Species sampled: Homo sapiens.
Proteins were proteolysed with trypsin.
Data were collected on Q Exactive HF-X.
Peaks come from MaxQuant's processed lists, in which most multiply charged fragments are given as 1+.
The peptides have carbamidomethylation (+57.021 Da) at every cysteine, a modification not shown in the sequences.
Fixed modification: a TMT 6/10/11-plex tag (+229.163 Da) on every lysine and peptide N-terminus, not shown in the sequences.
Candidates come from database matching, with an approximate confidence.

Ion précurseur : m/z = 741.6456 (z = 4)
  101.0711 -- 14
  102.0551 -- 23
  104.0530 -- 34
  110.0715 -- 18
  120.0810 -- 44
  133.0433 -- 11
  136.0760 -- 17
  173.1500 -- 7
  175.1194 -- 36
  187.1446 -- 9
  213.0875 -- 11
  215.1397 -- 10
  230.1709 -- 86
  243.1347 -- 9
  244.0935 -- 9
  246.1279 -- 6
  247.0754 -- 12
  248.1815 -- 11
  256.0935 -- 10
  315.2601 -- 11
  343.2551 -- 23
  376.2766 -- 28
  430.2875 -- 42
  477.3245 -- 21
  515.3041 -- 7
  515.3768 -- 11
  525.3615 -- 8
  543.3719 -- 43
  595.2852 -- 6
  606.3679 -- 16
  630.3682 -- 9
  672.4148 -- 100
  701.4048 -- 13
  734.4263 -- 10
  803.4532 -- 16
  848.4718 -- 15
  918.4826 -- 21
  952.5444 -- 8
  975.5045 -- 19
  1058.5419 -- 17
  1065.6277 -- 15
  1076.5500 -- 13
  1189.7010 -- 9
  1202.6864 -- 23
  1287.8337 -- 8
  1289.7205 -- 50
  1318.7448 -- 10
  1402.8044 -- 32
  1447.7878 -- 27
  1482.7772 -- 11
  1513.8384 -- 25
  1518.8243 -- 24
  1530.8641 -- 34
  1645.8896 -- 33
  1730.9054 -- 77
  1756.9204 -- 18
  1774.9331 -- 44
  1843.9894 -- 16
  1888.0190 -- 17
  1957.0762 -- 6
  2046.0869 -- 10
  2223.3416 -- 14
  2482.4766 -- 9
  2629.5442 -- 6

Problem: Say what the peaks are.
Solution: 175.1194 -> y1 | 595.2852 -> y4 | 952.5444 -> y5 | 1065.6277 -> y6 | 1202.6864 -> y7 | 1289.7205 -> y8 | 1402.8044 -> y9 | 1530.8641 -> y10 | 1645.8896 -> y11 | 1774.9331 -> y12 | 1888.0190 -> y13 | 2046.0869 -> y15 | 343.2551 -> b1 | 430.2875 -> b2 | 543.3719 -> b3 | 672.4148 -> b4 | 803.4532 -> b5 | 918.4826 -> b6 | 975.5045 -> b7 | 1076.5500 -> b8 | 1513.8384 -> y10-NH3 | 1756.9204 -> y12-H2O | 525.3615 -> b3-H2O | 1058.5419 -> b8-H2O | 315.2601 -> a1 | 515.3768 -> a3 | 187.1446 -> int. TL-CO | 215.1397 -> int. TL | 243.1347 -> int. IE | 244.0935 -> int. DQ | 247.0754 -> int. MN(+0.98) | 101.0711 -> immonium Q | 102.0551 -> immonium E | 104.0530 -> immonium M | 110.0715 -> immonium H | 136.0760 -> immonium Y | 230.1709 -> intact tag

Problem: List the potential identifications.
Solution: ISIEMN(+0.98)GTLEDQLSHLKQYER
Assignment confidence: very strong

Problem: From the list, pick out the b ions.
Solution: b1, b2, b3, b4, b5, b6, b7 and b8.

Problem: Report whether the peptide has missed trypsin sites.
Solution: The missed-cleavage count is 1, with no cut after K17.